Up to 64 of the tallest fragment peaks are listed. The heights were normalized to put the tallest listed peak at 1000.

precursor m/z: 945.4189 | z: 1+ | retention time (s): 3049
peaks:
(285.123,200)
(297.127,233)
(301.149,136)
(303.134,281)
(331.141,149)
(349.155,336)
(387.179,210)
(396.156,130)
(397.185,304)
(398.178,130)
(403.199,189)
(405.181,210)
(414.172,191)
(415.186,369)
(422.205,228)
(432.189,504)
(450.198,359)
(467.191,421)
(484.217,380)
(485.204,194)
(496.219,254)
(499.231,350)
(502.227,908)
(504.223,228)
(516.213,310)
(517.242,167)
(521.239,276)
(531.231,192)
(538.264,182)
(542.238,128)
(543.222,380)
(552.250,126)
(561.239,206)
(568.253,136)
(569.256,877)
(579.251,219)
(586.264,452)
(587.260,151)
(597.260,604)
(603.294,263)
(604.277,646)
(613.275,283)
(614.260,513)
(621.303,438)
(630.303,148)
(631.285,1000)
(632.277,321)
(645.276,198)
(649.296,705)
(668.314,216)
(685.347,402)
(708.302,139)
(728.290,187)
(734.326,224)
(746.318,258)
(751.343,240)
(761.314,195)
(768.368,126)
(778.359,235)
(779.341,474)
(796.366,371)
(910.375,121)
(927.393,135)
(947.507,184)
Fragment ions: 631.285 (b6-H2O+); 502.227 (b5+); 649.296 (b6+); 779.341 (b7-NH3+); 621.303 (a6+); 484.217 (b5-H2O+); 796.366 (b7+); 450.198 (int TNSF); 349.155 (int NSF); 632.277 (b6-NH3+); 397.185 (b4-H2O+); 303.134 (int TNS); 746.318 (y6+); 496.219 (int NSFF); 778.359 (b7-H2O+); 297.127 (y2+); 285.123 (int TNS-H2O); 645.276 (y5+); 485.204 (b5-NH3+); 531.231 (y4+); 331.141 (int NSF-H2O); 301.149 (b3+); 927.393 (precursor-H2O+); 768.368 (a7+)
Candidates:
1. AQTNSFFM (almost certain)
PTMs: none | Formula: C42H60N10O13S | Calculated mass: 944.4062 Da | Mass error: +5.7 ppm | Matched intensity: 42% | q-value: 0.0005 | Protein: Lithostathine-1-beta (REG1B, P48304) | Precursor neutral mass: 944.412 Da

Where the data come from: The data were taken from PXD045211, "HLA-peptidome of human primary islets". The sample under study is from Homo sapiens. Recorded for this sample: material: pancreatic islets; clinical group: non-diabetic donor; treatment: none (untreated); extract: HLA class I-bound peptides (W6/32 immunoprecipitation). No enzymatic digestion preceded the measurement of these peptides. Acquisition instrument: timsTOF SCP.